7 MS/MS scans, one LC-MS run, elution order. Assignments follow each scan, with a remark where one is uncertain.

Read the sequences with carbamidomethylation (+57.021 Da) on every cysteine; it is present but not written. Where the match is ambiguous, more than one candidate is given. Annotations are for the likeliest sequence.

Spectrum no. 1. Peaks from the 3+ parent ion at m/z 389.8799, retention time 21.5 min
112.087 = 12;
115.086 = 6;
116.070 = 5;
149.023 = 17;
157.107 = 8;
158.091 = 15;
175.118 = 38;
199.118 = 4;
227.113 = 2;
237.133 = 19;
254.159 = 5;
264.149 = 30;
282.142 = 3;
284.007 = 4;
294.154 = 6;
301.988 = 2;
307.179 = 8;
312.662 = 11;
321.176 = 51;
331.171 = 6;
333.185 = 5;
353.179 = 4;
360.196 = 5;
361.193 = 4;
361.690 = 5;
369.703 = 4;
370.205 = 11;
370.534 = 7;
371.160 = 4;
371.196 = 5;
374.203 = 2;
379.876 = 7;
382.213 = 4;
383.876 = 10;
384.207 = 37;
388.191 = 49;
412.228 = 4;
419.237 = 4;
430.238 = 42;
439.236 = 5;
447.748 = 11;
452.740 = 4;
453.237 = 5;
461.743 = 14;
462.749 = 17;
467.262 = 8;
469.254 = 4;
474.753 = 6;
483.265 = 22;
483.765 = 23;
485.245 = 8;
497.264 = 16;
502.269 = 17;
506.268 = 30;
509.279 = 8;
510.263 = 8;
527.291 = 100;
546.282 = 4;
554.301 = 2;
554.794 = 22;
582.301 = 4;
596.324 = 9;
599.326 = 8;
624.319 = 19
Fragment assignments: 112.09: imm R-NH3 | 157.11: y1-H2O | 158.09: y1-NH3 | 175.12: y1 | 227.11: b2-NH3 | 254.16: internal-PR | 264.15: y5^2 | 282.14: internal-PPS | 312.66: b6-NH3^2 | 321.18: b6^2 | 331.17: b3 | 333.19: y3 | 353.18: internal-PPSA | 360.20: a4 | 361.19: b7-NH3^2 | 369.70: b7^2 | 371.16: b4-NH3 | 382.21: y7-NH3^2 | 383.88: prec-H2O^3 | 384.21: prec-NH3^3 | 388.19: b4 | 412.23: y4-H2O | 419.24: y8^2 | 430.24: y4 | 452.74: b9-H2O^2 | 453.24: b9-NH3^2 | 461.74: b9^2 | 462.75: y9^2 | 485.25: b5 | 497.26: b10^2 | 506.27: y10^2 | 509.28: y5-H2O | 510.26: y5-NH3 | 527.29: y5 | 624.32: b6-NH3
Ranking: {"RSSGPRPPSAR": 0.99}
Modified residues: none | Monoisotopic mass: 1166.6269 Da | Protein's organism: Homo sapiens | Order not fixed by the main ion series: none

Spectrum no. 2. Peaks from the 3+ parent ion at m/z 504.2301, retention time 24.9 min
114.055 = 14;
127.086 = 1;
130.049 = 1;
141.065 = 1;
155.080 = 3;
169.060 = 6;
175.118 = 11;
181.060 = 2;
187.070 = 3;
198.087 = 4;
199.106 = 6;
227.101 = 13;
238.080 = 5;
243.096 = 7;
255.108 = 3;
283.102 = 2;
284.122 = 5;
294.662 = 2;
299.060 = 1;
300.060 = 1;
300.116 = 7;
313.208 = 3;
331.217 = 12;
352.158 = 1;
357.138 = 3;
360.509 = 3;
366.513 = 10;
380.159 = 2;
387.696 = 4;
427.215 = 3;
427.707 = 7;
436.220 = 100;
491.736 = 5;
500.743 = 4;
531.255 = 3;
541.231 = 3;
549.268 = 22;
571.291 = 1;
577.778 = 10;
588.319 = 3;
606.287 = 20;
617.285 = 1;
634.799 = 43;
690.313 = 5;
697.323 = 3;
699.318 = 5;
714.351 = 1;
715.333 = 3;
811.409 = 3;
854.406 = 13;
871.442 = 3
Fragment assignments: 114.06: b1 | 127.09: internal-GP-CO | 155.08: internal-GP | 169.06: internal-EG-H2O | 175.12: y1 | 187.07: internal-EG | 199.11: internal-PE-CO | 227.10: internal-PE | 243.10: b2 | 284.12: internal-GPE | 294.66: y4^2 | 300.12: b3 | 313.21: y2-H2O | 331.22: y2 | 357.14: b4 | 387.70: y6^2 | 427.22: y7-H2O^2 | 427.71: y7-NH3^2 | 436.22: y7^2 | 491.74: y8-H2O^2 | 500.74: y8^2 | 549.27: y9^2 | 571.29: y4-NH3 | 577.78: y10^2 | 588.32: y4 | 606.29: y11^2 | 634.80: y12^2 | 690.31: y13-H2O^2 | 697.32: internal-PGEQER | 699.32: y13^2 | 854.41: y7-NH3 | 871.44: y7
Ranking: {"[Acetyl]-AEGGGPEPGEQERR": 0.99}
Modified residues: acetylation on the N-terminus | Monoisotopic mass: 1509.6808 Da | Protein's organism: Homo sapiens | Order not fixed by the main ion series: G9-E10, Q11-E12

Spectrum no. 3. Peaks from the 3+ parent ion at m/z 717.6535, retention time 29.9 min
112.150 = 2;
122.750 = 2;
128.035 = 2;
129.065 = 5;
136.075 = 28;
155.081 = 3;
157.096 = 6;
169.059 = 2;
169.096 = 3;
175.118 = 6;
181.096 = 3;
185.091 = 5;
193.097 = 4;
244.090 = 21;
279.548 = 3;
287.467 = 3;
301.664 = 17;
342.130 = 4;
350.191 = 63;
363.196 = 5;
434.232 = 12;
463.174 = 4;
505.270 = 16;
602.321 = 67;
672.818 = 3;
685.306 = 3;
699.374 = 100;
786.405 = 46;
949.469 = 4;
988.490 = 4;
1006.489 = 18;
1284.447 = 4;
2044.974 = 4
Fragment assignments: 129.07: b2 | 136.08: imm Y | 155.08: internal-GP | 157.10: internal-SP-CO | 169.10: internal-PA | 175.12: y1 | 185.09: internal-SP | 244.09: b3 | 301.66: y6^2 | 350.19: y7^2 | 363.20: y3 | 434.23: y4 | 505.27: y5 | 602.32: y6 | 699.37: y7 | 786.41: y8 | 949.47: y9 | 1006.49: y10
Ranking: {"GADAGSSGGTGPTEGYSPPAASTR": 0.90}
Modified residues: none | Monoisotopic mass: 2149.9512 Da | Protein's organism: Homo sapiens | Order not fixed by the main ion series: G1-A2, A4-E14, S22-T23

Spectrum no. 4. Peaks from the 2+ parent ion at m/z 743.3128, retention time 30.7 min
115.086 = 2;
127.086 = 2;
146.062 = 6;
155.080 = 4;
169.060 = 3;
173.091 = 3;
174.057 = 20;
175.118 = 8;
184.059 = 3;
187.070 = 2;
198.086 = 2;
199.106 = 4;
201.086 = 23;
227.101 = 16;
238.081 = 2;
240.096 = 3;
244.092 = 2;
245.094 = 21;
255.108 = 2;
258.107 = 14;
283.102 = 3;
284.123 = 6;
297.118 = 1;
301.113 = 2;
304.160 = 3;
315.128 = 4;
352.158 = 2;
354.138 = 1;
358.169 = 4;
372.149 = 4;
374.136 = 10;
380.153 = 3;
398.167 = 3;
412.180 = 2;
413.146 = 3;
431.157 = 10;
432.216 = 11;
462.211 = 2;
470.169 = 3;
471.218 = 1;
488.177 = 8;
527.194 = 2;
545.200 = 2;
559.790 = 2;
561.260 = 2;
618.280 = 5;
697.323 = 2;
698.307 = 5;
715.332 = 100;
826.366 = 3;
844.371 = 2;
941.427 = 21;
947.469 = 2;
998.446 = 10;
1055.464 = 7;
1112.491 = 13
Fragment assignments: 127.09: internal-GP-CO | 146.06: a1 | 155.08: internal-GP | 169.06: internal-EG-H2O | 173.09: internal-AE-CO | 174.06: b1 | 175.12: y1 | 187.07: internal-EG | 199.11: internal-PE-CO | 201.09: internal-AE | 227.10: internal-PE | 240.10: internal-EQ-H2O | 244.09: internal-EGG | 245.09: b2 | 258.11: internal-EQ | 284.12: internal-GPE | 297.12: internal-GEQ-H2O | 301.11: internal-EGGG | 304.16: y2 | 315.13: internal-GEQ | 374.14: b3 | 412.18: internal-PGEQ | 413.15: b4-H2O | 431.16: b4 | 432.22: y3 | 462.21: y8-H2O^2 | 470.17: b5-H2O | 471.22: y8^2 | 488.18: b5 | 527.19: b6-H2O | 545.20: b6 | 561.26: y4 | 618.28: y5 | 697.32: y6-H2O | 698.31: y6-NH3 | 715.33: y6 | 826.37: y7-H2O | 844.37: y7 | 941.43: y8 | 998.45: y9 | 1055.46: y10 | 1112.49: y11
Ranking: {"[Acetyl]-MAEGGGPEPGEQER": 0.99}
Modified residues: acetylation on the N-terminus | Monoisotopic mass: 1484.6202 Da | Protein's organism: Homo sapiens | Order not fixed by the main ion series: none

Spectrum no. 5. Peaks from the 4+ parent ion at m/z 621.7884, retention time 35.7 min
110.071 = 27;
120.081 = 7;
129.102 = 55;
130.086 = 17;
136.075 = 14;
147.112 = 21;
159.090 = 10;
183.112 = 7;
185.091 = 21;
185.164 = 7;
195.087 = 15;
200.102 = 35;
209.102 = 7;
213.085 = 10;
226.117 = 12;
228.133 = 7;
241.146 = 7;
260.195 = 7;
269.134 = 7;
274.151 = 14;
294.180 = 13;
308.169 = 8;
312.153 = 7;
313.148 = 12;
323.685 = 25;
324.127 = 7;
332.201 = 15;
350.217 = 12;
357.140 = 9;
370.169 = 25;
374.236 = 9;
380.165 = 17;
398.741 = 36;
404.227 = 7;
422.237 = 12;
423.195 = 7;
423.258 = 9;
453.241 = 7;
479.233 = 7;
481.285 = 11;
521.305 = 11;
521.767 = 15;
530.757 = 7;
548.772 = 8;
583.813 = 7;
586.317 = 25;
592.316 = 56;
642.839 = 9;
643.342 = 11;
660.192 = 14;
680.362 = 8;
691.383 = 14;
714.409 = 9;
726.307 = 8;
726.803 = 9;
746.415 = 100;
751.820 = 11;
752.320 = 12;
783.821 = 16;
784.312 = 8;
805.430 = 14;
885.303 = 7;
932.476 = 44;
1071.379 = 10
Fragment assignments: 110.07: imm H | 129.10: y1-H2O | 130.09: y1-NH3 | 136.08: imm Y | 147.11: y1 | 185.16: a2 | 260.20: y2 | 350.22: b3 | 380.17: internal-HGGQ | 423.26: y3 | 530.76: y8^2 | 592.32: b6 | 680.36: y5 | 691.38: b7 | 726.31: y11^2 | 726.80: y11^2 isotope | 751.82: y12-CH4SO^2 | 752.32: y12-CH4SO^2 isotope | 783.82: y12^2 | 805.43: b8
Ranking: {"LVHGGQVNLDM[Oxidation]EDHQDQEYIK": 0.99}
Modified residues: oxidation on M11 | Monoisotopic mass: 2483.1387 Da | Protein's organism: Homo sapiens | Order not fixed by the main ion series: L1-H3, G4-Q6, M11-D13, H14-D16, Q17-E18

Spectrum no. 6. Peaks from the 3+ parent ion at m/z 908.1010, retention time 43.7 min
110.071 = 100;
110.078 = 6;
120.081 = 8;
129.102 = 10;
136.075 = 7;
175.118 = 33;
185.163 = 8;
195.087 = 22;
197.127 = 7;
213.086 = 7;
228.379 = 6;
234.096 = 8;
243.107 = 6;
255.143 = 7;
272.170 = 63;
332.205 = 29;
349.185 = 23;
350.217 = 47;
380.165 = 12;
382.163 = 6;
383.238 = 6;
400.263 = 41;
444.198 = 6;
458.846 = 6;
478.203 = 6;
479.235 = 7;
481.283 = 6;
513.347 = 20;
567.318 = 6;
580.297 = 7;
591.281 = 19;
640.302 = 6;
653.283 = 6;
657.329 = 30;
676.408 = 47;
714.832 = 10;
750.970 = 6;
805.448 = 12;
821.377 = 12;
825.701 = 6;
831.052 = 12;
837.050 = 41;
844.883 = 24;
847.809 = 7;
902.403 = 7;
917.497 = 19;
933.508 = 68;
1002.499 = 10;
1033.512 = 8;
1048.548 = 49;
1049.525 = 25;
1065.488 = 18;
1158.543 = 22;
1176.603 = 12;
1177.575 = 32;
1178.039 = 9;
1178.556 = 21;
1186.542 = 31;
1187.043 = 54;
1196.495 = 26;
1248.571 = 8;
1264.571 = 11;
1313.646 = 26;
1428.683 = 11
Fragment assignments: 110.07: imm H | 136.08: imm Y | 175.12: y1 | 185.16: a2 | 195.09: internal-HG | 243.11: internal-GGQ | 255.14: y2-NH3 | 272.17: y2 | 332.21: b3-H2O | 350.22: b3 | 380.17: internal-HGGQ | 383.24: y3-NH3 | 400.26: y3 | 513.35: y4 | 657.33: y10^2 | 676.41: y5 | 714.83: y11^2 | 805.45: y6 | 837.05: y21^3 | 844.88: y13^2 | 902.40: y14^2 | 933.51: y7 | 1048.55: y8 | 1065.49: y17^2 | 1176.60: y9 | 1178.04: y20-NH3^2 | 1186.54: y20^2 | 1187.04: y20^2 isotope | 1313.65: y10 | 1428.68: y11
Ranking: {"LVHGGQVNLDMEDHQDQEYIKPR via the M+1 peak": 0.90}
Modified residues: none | Monoisotopic mass: 2720.2977 Da | Protein's organism: Homo sapiens | Order not fixed by the main ion series: L1-V2, G4-Q6, V7-L9, M11-E12

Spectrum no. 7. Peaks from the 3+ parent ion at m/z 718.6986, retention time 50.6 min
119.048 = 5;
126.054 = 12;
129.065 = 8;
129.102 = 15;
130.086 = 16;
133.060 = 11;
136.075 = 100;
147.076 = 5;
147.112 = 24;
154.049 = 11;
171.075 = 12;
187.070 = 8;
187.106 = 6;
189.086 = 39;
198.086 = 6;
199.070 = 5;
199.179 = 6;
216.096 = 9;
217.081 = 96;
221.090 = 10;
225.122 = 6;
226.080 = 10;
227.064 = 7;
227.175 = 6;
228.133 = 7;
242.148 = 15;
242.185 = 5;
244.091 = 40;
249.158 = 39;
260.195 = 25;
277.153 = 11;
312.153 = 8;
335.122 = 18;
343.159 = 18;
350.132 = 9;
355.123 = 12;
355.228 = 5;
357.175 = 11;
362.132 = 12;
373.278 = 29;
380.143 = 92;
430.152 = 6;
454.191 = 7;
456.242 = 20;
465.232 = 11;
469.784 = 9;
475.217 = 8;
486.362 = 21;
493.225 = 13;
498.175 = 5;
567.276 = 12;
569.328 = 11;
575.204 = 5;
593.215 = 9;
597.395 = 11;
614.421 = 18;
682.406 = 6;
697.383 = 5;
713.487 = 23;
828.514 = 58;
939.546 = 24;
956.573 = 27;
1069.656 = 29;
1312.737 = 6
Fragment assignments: 129.10: y1-H2O | 130.09: y1-NH3 | 136.08: imm Y | 147.11: y1 | 187.07: internal-GE | 189.09: a2 | 199.07: b2-H2O | 199.18: internal-IL-CO | 216.10: internal-N[Deamidated]Q-CO | 217.08: b2 | 221.09: internal-YG | 227.18: internal-IL | 228.13: internal-VQ | 242.15: internal-QL | 242.19: y2-H2O | 244.09: internal-N[Deamidated]Q | 249.16: internal-YI-CO | 260.20: y2 | 277.15: internal-YI | 343.16: internal-QDV | 350.13: internal-YGE | 357.18: internal-N[Deamidated]QL | 362.13: b3-H2O | 373.28: y3 | 380.14: b3 | 430.15: internal-GEN[Deamidated]Q | 456.24: internal-LQDV | 465.23: a4 | 469.78: y8-H2O^2 | 475.22: b4-H2O | 486.36: y4 | 493.23: b4 | 597.40: y5-NH3 | 614.42: y5 | 713.49: y6 | 828.51: y7 | 939.55: y8-NH3 | 956.57: y8 | 1069.66: y9 | 1312.74: y11
Ranking: {"SEYIYGEN[Deamidated]QLQDVQILLK": 0.60, "SEYIYGENQ[Deamidated]LQDVQILLK": 0.35}
Protein's organism: Homo sapiens

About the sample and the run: The sample derives from Homo sapiens. Proteins were cut into peptides with trypsin. Fragmentation: HCD.